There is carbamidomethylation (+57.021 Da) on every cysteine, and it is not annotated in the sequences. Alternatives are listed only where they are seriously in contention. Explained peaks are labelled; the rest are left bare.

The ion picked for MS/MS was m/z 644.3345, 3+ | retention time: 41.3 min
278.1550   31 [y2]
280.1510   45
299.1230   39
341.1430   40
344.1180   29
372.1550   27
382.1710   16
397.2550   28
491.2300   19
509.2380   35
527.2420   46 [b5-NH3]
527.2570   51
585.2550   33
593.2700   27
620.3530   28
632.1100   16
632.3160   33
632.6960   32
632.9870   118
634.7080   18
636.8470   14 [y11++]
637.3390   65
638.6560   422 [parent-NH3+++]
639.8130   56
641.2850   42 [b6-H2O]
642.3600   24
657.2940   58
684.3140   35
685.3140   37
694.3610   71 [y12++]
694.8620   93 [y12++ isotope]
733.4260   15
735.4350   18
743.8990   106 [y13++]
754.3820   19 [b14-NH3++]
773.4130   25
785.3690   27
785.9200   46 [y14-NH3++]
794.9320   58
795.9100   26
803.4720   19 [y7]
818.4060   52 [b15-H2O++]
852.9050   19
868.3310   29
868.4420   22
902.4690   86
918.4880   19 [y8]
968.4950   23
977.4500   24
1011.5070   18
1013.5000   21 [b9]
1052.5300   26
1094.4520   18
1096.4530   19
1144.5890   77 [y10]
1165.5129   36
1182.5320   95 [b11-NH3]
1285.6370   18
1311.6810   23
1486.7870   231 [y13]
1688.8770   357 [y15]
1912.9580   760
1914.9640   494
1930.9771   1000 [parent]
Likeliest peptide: QNTTVDKPEDAIVIEMK
Chance of being right: 0.99
Competing matches: -
Backbone bonds with an ion: 8 of 16; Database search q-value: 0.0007; Organism: Arabidopsis thaliana; Stretches of unproven order: Q1-N2, P8-E9, A11-E15, M16-K17

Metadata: The sample analysed here came from Arabidopsis thaliana. Experimental condition: material: flower buds; genotype: pPCNA1-PCNA1-TagRFP expressing; treatment: pull-down with RFP-Trap; extract: formaldehyde cross-linked RFP-Trap immunoprecipitate. Proteins were cut into peptides with trypsin. Mass spectrometer: timsTOF Pro 2.